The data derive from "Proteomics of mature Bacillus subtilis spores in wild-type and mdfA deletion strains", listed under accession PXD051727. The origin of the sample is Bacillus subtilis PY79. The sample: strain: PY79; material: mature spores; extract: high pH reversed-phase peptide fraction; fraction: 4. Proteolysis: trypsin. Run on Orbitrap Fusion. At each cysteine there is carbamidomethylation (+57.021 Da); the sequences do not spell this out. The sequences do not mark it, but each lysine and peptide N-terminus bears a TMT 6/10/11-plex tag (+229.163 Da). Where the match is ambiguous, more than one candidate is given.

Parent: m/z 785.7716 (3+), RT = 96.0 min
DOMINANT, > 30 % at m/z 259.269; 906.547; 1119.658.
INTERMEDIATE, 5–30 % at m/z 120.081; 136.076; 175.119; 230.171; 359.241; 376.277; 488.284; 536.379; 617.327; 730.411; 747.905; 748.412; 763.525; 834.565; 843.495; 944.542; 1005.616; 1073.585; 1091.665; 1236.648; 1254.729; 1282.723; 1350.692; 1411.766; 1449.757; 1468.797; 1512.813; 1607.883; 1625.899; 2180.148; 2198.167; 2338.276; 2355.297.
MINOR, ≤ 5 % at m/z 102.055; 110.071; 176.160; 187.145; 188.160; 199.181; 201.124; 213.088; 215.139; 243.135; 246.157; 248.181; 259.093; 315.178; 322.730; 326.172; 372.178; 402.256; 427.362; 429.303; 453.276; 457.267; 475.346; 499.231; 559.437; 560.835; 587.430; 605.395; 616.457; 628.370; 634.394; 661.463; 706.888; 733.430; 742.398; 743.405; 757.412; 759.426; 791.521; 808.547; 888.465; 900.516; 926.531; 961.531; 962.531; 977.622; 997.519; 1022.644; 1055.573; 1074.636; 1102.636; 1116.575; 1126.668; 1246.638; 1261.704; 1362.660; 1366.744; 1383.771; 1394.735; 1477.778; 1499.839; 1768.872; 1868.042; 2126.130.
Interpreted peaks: immonium E = 102.055, immonium F = 120.081, immonium Y = 136.076, y1 = 175.119, int. TL-CO = 187.145, int. TL = 215.139, intact tag = 230.171, int. IE = 243.135, y2 = 246.157, int. EE = 259.093, b2^2 = 322.730, y3 = 359.241, int. IEE = 372.178, int. ETLI = 457.267, y4 = 488.284, a1 = 559.437, b1 = 587.430, a2 = 616.457, y5 = 617.327, y6 = 730.411, b9-H2O^2 = 747.905, a3 = 763.525, b3 = 791.521, y7 = 843.495, b4 = 906.547, y8-H2O = 926.531, y8 = 944.542, a5 = 977.622, b5 = 1005.616, b14^2 = 1055.573, y9 = 1073.585, a6 = 1091.665, b6-NH3 = 1102.636, b6 = 1119.658, y10 = 1236.648, a7 = 1254.729, b7 = 1282.723, y11 = 1350.692, a8 = 1383.771, b8-NH3 = 1394.735, b8 = 1411.766, y12 = 1449.757, b9 = 1512.813, b10-H2O = 1607.883, b10 = 1625.899, y15 = 1768.872, b12 = 1868.042, prec = 2355.297
Best hit: KGFDVNYETLIEEIAR (confident)
PTMs: only the fixed ones
Theoretical neutral mass: 2354.2888 Da
Share of listed intensity explained: 63%
Cleavages seen: 15 of 15
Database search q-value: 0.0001
Taxon: Bacillus subtilis
Order not fixed by the main ion series: none